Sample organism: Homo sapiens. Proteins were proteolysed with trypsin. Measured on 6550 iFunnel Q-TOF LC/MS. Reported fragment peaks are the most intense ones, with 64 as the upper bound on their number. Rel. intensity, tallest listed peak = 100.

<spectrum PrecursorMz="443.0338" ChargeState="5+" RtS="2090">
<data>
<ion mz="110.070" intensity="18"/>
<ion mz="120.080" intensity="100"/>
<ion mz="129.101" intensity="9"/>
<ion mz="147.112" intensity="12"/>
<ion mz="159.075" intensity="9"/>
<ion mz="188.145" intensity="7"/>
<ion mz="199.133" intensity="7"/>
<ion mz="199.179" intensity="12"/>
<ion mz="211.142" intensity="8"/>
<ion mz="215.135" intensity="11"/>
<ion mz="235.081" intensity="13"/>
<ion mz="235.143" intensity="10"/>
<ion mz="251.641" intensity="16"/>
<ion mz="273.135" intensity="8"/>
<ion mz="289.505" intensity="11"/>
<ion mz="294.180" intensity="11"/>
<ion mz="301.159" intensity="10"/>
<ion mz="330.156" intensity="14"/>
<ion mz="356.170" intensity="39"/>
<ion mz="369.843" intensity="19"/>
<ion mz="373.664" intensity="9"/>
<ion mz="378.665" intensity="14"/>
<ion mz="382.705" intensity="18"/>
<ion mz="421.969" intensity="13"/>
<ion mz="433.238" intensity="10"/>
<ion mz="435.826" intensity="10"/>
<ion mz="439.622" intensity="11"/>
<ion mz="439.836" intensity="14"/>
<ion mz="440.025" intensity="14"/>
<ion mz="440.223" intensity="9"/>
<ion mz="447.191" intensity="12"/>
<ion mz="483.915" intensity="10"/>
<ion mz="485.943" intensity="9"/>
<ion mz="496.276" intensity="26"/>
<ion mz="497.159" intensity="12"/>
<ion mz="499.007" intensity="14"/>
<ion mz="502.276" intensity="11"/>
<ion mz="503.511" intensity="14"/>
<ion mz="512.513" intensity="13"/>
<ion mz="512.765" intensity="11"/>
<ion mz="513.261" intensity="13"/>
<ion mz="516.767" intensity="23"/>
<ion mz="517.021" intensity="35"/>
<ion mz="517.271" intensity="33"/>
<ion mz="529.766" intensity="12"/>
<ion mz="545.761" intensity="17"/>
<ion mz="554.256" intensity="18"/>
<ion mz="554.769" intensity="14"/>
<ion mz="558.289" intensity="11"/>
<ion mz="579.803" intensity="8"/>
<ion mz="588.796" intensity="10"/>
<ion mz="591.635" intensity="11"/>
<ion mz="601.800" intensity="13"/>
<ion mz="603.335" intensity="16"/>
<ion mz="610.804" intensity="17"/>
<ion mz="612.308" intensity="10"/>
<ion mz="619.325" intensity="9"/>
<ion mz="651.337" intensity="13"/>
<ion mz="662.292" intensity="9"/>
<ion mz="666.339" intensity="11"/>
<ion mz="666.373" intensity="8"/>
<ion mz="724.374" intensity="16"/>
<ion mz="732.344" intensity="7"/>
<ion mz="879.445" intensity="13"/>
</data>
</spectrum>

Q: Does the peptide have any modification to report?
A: No, there is none to report.

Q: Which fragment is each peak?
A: 147.112 [y1 +K], 294.180 [y2 +F], 502.276 [y4 +HA], 251.641 [y4++], 382.705 [y6++ +VY], 496.276 [y8++ +LN], 603.335 [y10++ +TL], 485.943 [y12+++ +HL], 619.325 [y16+++], 356.170 [b3 +FAH], 378.665 [b7++], 447.191 [b8++ +H], 554.256 [b10++ +LT], 369.843 [b10+++], 610.804 [b11++ +L], 724.374 [b13++ +LN], 129.101 [y1-H2O], 601.800 [b11-H2O++], 439.622 [p-NH3^5], 110.070 [H immonium], 120.080 [F immonium]

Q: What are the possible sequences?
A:
1) FAHIDGDHLTLLNVYHAFK (99%)